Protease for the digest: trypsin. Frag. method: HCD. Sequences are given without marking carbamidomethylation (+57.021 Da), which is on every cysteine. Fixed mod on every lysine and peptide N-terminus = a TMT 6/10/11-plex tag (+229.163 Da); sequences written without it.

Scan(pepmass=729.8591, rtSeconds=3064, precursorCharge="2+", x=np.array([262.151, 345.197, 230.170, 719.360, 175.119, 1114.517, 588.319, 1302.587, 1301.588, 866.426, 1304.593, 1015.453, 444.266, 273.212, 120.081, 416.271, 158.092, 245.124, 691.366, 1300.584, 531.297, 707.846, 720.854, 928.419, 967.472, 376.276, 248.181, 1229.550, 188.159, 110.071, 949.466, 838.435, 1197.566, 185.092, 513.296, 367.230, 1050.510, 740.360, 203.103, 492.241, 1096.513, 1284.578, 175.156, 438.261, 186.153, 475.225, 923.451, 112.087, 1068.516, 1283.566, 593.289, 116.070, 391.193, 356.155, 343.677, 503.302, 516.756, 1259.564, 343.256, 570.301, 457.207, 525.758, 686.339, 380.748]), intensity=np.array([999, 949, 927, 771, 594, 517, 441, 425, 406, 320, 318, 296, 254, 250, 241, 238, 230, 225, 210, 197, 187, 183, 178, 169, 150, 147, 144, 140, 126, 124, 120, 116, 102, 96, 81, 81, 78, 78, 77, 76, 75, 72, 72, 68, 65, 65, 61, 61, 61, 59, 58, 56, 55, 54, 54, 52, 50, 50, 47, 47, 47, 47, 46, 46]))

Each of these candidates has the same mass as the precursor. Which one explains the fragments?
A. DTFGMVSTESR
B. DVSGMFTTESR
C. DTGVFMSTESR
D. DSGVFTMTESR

B, namely DVSGMFTTESR. Matched b and y ions per candidate: 10 for A, 18 for B, 10 for C and 11 for D.

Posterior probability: 99%
Fragment ions: {"y1": 175.119, "y2": 262.151, "y3": 391.193, "y4": 492.241, "y5": 593.289, "y6": 740.360, "y8": 928.419, "y9": 1015.453, "y10": 1114.517, "b1": 345.197, "b2": 444.266, "b3": 531.297, "b4": 588.319, "b5": 719.360, "b6": 866.426, "b7": 967.472, "b8": 1068.516, "b9": 1197.566, "y1-NH3": 158.092, "y2-NH3": 245.124, "y10-H2O": 1096.513, "b7-H2O": 949.466, "b8-H2O": 1050.510, "a2": 416.271, "a3": 503.302, "a5": 691.366, "a6": 838.435, "precursor-H2O 2+": 720.854, "int. TT-H2O": 185.092, "int. TT": 203.103, "immonium R-NH3": 112.087, "immonium F": 120.081, "tag ion": 230.170}